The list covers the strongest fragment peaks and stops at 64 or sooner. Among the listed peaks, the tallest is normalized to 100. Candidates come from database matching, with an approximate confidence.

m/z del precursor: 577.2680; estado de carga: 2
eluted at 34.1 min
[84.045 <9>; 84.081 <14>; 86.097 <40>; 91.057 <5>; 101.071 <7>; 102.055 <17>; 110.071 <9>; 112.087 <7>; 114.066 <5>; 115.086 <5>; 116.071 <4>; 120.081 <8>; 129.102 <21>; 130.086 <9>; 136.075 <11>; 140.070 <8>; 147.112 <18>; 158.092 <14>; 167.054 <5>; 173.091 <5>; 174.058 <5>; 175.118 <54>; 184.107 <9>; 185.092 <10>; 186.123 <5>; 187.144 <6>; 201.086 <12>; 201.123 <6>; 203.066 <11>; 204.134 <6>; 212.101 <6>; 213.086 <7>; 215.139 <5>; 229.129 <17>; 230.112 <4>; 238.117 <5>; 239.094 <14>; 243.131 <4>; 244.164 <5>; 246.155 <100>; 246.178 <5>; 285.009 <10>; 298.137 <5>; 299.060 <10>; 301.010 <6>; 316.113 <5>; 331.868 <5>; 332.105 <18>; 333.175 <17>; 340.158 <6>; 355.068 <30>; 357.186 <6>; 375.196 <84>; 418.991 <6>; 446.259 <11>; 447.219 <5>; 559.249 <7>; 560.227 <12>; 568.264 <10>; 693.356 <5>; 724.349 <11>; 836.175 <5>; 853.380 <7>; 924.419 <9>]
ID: QTAEDYLGEK
Match probability: 99%
Alternatives: none close
Modifications: none | Formula: C49H76N12O20 | Calculated monoisotopic mass: 1152.5299 Da | Mass error: -7.3 ppm | Intensity explained: 29% | Residues the ladder does not order: Q1-T2, D5-Y6, G8-E9
Marked peaks:
147.112,y1+
333.175,y3+
446.259,y4+
724.349,y6+
853.380,y7+
924.419,y8+
230.112,b2+
129.102,y1-H2O+
130.086,y1-NH3+
212.101,b2-H2O+
213.086,b2-NH3+
101.071,a1+
568.264,parent-H2O++
316.113,int AED
84.045,E-H2O immonium
84.081,K-NH3 immonium
86.097,L/I immonium
102.055,E immonium
136.075,Y immonium

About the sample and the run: Biological source: Nitrospira moscoviensis. Protein cleavage by trypsin. Instrument used: Q Exactive.